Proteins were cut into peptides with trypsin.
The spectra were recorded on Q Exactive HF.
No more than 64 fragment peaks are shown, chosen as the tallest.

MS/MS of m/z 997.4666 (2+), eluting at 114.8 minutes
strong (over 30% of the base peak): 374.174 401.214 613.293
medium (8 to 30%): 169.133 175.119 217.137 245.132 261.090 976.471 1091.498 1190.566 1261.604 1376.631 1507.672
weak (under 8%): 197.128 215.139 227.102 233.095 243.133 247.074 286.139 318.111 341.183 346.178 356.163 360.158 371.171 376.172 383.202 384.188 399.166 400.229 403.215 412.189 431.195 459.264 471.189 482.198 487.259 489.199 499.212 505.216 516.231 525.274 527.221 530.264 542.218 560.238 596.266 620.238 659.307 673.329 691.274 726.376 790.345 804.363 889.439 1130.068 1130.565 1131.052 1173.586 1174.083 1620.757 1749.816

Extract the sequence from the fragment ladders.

A precursor at m/z 997.4666 with charge 2+ means a neutral mass of 1992.919 Da.

We read the y series from the C-terminus, starting from water plus a proton (19.018):
y1 175.119: +156.101 = R
y3 401.214: +226.095 = a gap consistent with E + P
y5 613.293: +212.079 = a gap consistent with D + P
y6 726.376: +113.083 = L/I
y7 889.439: +163.063 = Y
y8 976.471: +87.032 = S
y9 1091.498: +115.027 = D
y10 1190.566: +99.068 = V
y11 1261.604: +71.038 = A
y12 1376.631: +115.027 = D
y13 1507.672: +131.041 = M
y14 1620.757: +113.085 = L/I
From the last y ion to the intact peptide (MH+): 373.17 = an unassigned stretch

The b ions, taken from the N-terminus, build up from a proton (1.007):
b2 245.132: +244.125 = a gap consistent with F + P, or L/I + M
b3 374.174: +129.042 = E
b4 487.259: +113.085 = L/I
b ion 804.363: +317.104 = a gap consistent with M + W

The steps fix {244.125}ELMDAVDSYL{212.079}{226.095}R, where a mass stands for residues that they leave open. Mass does not tell L from I, so L stands for either.

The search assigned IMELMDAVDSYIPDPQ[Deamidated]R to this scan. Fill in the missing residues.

244.125: IM, 244.125 by calculation
212.079: PD, 212.080 by calculation
226.095: PQ[Deamidated], 226.095 by calculation
The peptide's calculated mass is 1992.917 Da.

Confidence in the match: secure
Peak labels: 401.214 -> y3, 374.174 -> b3, 613.293 -> y5, 217.137 -> a2, 245.132 -> b2, 976.471 -> y8, 1091.498 -> y9, 175.119 -> y1, 1376.631 -> y12, 261.090 -> int ME, 1261.604 -> y11, 1190.566 -> y10, 1507.672 -> y13, 726.376 -> y6, 384.188 -> y3-17, 596.266 -> y5-17, 487.259 -> b4, 243.133 -> int EL, 889.439 -> y7, 215.139 -> int EL-28, 1620.757 -> y14, 360.158 -> int LMD, 318.111 -> int MDA, 383.202 -> y3-18, 356.163 -> b3-18, 431.195 -> int LMDA, 247.074 -> int MD, 227.102 -> int PQ[Deamidated], 489.199 -> int ELMD, 286.139 -> int DAV, 505.216 -> int MELM, 459.264 -> a4, 346.178 -> a3, 499.212 -> y4-17, 804.363 -> b7, 233.095 -> int ME-28